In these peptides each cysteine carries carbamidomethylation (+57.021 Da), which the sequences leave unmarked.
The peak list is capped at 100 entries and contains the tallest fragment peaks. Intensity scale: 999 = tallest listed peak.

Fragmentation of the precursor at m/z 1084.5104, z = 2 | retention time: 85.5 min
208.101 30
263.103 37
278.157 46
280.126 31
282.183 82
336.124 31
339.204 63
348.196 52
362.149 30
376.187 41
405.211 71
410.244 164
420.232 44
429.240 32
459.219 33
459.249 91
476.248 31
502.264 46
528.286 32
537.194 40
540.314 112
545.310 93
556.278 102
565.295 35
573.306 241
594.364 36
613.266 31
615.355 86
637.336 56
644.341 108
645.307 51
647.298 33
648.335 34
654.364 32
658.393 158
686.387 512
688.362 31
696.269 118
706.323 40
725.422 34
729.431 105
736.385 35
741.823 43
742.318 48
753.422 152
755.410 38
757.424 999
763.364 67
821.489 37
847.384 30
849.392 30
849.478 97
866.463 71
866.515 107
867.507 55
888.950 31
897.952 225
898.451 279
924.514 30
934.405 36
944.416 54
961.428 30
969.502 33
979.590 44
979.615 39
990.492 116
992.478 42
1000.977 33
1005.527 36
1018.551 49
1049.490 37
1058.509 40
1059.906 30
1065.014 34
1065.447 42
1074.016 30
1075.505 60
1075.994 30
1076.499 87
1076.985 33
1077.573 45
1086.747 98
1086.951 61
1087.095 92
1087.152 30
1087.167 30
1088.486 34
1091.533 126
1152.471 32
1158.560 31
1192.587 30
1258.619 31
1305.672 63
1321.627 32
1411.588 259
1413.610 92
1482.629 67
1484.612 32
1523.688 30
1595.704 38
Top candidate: APLQYLAPYSGCAMGEHFR, probability 85%
Calculated monoisotopic mass: 2166.9979 Da | Mass error: +3.8 ppm | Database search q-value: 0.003 | Precursor neutral mass: 2167.006 Da | Order not shown by the fragments: A1-L3, P8-C12, A13-M14, G15-E16, H17-R19
Ion assignments: {"459.25": "y_3", "645.31": "y_5", "847.38": "y_7", "1411.59": "y_12", "1482.63": "y_13", "741.82": "y_13(2+)", "1595.70": "y_14", "282.18": "b_3", "410.24": "b_4", "573.31": "b_5", "686.39": "b_6", "757.42": "b_7", "1321.63": "b_12", "1523.69": "b_14", "556.28": "b_5-NH3", "545.31": "a_5", "658.39": "a_6", "729.43": "a_7", "1075.51": "p-H2O(2+)", "1075.99": "p-NH3(2+)", "339.20": "internal PLQ", "405.21": "internal LQY", "476.25": "internal QYLA", "502.26": "internal PLQY", "615.36": "internal PLQYL"}

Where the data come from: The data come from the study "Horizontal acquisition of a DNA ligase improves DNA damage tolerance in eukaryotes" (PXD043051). The sample material stems from Adineta vaga. Sample details: material: whole animal soluble protein extract. Digestion: trypsin. The instrument used was timsTOF Pro.